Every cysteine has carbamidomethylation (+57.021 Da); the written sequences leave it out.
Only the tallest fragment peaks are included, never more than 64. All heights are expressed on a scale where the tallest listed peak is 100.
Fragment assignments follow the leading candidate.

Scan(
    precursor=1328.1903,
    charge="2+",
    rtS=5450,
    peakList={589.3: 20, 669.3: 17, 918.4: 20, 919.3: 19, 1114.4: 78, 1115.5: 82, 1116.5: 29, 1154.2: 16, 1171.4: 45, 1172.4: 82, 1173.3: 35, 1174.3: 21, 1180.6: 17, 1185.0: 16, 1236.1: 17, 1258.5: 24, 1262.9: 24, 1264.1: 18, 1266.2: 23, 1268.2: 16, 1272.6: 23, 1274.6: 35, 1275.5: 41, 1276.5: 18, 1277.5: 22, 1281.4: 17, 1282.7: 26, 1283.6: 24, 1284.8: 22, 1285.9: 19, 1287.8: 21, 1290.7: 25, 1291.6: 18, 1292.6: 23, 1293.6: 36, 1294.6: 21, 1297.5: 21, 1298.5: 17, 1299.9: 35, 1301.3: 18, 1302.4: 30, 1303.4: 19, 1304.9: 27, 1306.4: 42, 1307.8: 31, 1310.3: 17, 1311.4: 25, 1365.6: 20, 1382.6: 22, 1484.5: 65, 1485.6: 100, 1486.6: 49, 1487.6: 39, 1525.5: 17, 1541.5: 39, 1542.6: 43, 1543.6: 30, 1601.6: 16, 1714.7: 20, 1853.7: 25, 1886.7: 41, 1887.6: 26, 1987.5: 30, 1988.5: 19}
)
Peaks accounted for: y5 (589.3), b6 (669.3), y8 (918.4), y10 (1114.4), b11 (1171.4), y21++ (1180.6), y11 (1274.6), y13 (1484.5), b14 (1541.5), b14 isotope (1542.6)
Peptide call: VPVLFITGDNDPLCPVDTLAELEK
Confidence: 90%
Alternative assignments: none close
Formula: C119H191N27O39S
Calculated mass: 2654.3513 Da
Share of listed intensity explained: 20%
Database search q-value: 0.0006
Order not fixed by the main ion series: V1-V3, L4-I6, T7-D11, P12-L13, P15-V16, D17-L19, A20-K24

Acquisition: For digestion, trypsin was used. Fragmentation technique: CID. The fragment scans are low resolution (about ±0.5 m/z).